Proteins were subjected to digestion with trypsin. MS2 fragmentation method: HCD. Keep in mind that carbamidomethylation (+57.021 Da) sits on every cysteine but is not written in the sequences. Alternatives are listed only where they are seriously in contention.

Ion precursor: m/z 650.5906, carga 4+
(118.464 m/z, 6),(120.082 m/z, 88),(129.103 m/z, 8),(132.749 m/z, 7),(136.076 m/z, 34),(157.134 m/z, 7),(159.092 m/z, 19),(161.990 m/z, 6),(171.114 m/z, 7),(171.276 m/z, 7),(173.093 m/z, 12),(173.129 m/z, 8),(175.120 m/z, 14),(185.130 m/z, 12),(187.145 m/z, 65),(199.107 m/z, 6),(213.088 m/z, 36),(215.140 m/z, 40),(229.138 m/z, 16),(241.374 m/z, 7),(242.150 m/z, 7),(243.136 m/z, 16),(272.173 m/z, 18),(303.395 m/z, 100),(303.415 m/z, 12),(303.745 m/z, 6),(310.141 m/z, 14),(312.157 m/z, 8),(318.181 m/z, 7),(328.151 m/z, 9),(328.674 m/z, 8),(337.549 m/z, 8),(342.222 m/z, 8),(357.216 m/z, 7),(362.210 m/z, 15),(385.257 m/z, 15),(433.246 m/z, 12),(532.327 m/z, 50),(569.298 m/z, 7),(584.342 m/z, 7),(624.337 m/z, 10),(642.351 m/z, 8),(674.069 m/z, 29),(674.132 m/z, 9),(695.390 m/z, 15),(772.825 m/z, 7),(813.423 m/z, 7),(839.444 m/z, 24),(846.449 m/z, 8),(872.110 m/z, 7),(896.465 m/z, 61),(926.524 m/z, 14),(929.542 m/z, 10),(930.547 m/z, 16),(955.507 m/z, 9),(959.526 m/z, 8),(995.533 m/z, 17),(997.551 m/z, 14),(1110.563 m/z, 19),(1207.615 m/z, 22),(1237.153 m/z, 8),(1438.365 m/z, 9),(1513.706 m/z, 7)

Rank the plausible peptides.
TLFAMPETAIGLFPDVGGSYFLPR (0.99)

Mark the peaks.
175.120 is y1, 272.173 is y2, 385.257 is y3, 532.327 is y4, 695.390 is y5, 839.444 is y7, 896.465 is y8, 995.533 is y9, 1110.563 is y10, 1207.615 is y11, 215.140 is b2, 362.210 is b3, 433.246 is b4, 846.449 is y16-NH3^2, 187.145 is a2, 157.134 is internal AI-CO, 171.114 is internal IG, 173.093 is internal TA, 185.130 is internal AI, 213.088 is internal PD, 242.150 is internal AIG, 310.141 is internal PET-H2O, 312.157 is internal PDV, 318.181 is internal GLF, 328.151 is internal PET, 569.298 is internal PETAIG, 120.082 is imm F, 136.076 is imm Y